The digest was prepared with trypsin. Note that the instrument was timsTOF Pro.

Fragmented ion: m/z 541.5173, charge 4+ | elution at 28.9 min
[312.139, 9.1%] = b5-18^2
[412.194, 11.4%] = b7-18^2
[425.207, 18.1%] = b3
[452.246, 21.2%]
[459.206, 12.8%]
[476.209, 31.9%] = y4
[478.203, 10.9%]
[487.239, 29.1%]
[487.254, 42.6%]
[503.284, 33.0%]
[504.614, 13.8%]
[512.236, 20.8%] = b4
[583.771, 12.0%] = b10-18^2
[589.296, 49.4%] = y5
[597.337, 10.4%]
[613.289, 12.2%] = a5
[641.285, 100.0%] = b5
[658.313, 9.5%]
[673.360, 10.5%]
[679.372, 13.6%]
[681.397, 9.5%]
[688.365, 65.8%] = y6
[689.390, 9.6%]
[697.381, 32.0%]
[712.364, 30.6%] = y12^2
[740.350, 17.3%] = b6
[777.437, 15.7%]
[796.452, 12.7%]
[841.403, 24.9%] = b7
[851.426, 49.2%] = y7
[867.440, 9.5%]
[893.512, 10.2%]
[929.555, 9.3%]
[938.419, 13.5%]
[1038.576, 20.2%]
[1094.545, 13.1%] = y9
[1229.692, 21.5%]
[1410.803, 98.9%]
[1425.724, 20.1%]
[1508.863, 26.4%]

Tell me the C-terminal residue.
Arginine (R).

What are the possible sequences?
MRHSEVTLDDKYVLEDGR [confident, 99%]

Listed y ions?
y4, y5, y6, y7, y9 and y12.

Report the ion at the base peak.
What appears at m/z 641.285 is b5, namely the first 5 residues (MRHSE), charge 1+.

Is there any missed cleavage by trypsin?
Number missed: 2, directly after R2 and K11.

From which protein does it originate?
2-oxoacid ferredoxin oxidoreductase Vor (vor, A0A0H3CCR2), residues 1 to 18.